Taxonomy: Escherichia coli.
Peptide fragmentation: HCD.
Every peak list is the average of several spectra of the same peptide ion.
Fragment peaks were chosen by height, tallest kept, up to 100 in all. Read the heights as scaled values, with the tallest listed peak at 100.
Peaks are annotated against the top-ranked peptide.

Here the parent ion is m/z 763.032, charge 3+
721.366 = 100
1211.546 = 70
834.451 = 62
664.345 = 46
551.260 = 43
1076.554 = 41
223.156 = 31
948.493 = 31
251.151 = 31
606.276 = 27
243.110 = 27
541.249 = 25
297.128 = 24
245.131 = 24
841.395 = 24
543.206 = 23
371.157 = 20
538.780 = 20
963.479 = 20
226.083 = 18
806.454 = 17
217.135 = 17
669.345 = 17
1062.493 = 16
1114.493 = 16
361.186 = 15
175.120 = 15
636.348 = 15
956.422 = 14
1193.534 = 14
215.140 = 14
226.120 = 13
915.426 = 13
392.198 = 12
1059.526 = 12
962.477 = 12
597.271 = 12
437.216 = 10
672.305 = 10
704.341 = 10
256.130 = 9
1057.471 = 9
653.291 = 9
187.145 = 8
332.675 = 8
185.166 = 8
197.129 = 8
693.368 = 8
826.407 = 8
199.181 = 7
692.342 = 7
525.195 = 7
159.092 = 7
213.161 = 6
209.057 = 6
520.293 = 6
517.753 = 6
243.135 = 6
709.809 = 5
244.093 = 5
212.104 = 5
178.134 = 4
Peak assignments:
ion	m/z
y2	297.13
y4	541.25
y5	669.35
y7	841.40
y8	956.42
y9	1057.47
y10	1114.49
y11	1211.55
y11 2+	606.28
b2	251.15
b4	437.22
b5	551.26
b6	664.35
b6 2+	332.68
b7	721.37
b7 2+	361.19
b8	834.45
b9	948.49
b10	1076.55
b10 2+	538.78
y11-H2O	1193.53
y11-H2O 2+	597.27
b7-NH3	704.34
b10-NH3	1059.53
a2	223.16
a6	636.35
a7	693.37
a8	806.45
int(PF-CO)	217.14
int(EN-H2O)	226.08
int(QP)	226.12
int(NQ)	243.11
int(EN)	244.09
int(PF)	245.13
int(PGT)	256.13
int(PGTD)	371.16
int(PFF)	392.20
int(KPFF)	520.29
int(PGTDGD)	543.21
Proposed sequence: HIGENIGINQPGTDGDKPFFM (confidence 0.99)
Formula: C101H151N27O32S; Calculated monoisotopic mass: 2286.0739 Da